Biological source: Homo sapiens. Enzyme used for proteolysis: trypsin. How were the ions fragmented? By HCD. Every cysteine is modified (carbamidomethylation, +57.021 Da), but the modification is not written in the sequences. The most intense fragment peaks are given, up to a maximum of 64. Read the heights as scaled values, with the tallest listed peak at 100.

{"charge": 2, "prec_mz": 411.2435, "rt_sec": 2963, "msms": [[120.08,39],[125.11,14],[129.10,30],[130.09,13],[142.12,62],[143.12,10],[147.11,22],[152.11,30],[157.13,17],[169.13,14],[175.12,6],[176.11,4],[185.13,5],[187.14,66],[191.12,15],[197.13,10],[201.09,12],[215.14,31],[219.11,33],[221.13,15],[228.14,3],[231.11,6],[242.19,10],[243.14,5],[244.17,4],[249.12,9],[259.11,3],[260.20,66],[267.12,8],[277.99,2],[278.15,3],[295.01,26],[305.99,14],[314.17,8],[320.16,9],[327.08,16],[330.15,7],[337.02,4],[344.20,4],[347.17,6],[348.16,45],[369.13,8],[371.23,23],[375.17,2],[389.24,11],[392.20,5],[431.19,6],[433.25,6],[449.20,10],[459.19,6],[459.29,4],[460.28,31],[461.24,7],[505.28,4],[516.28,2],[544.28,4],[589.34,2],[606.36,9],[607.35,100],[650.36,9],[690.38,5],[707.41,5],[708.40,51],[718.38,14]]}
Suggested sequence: LTFAQ(deam)LK
Certainty: 0.99
PTMs: deamidation on Q5
Molecular formula: C39H64N8O11
Precursor error: +3.6 ppm
Intensity explained: 67%
Source protein: Medium-chain acyl-CoA ligase ACSF2, mitochondrial (ACSF2, Q96CM8)
Taxon: Homo sapiens
Observed mass: 820.472 Da
Stretches of unproven order: none
Peak labels:
147.11  y1
260.20  y2
389.24  y3
460.28  y4
607.35  y5
708.40  y6
215.14  b2
433.25  b4
129.10  y1-H2O
130.09  y1-NH3
242.19  y2-H2O
371.23  y3-H2O
690.38  y6-H2O
197.13  b2-H2O
344.20  b3-H2O
544.28  b5-H2O
187.14  a2
191.12  internal-FA-CO
201.09  internal-AQ(deam)
219.11  internal-FA
221.13  internal-TF-CO
231.11  internal-TF-H2O
243.14  internal-Q(deam)L
249.12  internal-TF
314.17  internal-AQ(deam)L
320.16  internal-TFA
348.16  internal-FAQ(deam)
449.20  internal-TFAQ(deam)
461.24  internal-FAQ(deam)L
120.08  F immonium